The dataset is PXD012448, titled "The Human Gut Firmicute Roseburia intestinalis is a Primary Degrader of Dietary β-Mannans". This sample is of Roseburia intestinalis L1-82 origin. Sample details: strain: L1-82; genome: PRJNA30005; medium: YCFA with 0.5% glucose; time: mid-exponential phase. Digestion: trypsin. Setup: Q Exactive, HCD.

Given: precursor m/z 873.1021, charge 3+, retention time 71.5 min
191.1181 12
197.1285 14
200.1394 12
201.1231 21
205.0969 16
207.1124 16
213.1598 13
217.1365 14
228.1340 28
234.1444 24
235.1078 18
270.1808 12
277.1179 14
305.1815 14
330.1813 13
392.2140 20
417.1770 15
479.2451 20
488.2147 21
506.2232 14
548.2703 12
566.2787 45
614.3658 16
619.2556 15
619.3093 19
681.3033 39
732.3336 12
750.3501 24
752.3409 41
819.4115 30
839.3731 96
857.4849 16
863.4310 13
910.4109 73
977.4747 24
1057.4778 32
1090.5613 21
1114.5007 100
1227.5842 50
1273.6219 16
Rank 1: LSFEAAMLNLGGSVLGFASADSSSASK, very high
Order taken from the database: L1-S2, F3-A5, G11-V14, S26-K27
What each peak is: 234.1444 y2 | 305.1815 y3 | 392.2140 y4 | 479.2451 y5 | 566.2787 y6 | 681.3033 y7 | 752.3409 y8 | 839.3731 y9 | 910.4109 y10 | 1057.4778 y11 | 1114.5007 y12 | 1227.5842 y13 | 201.1231 b2 | 548.2703 b5 | 619.3093 b6 | 750.3501 b7 | 863.4310 b8 | 977.4747 b9 | 1090.5613 b10 | 330.1813 b3-H2O | 732.3336 b7-H2O | 1273.6219 b13-H2O | 200.1394 LN-CO internal | 205.0969 GF internal | 207.1124 SF-CO internal | 213.1598 VL internal | 228.1340 LN internal | 235.1078 SF internal | 270.1808 VLG internal | 277.1179 FE internal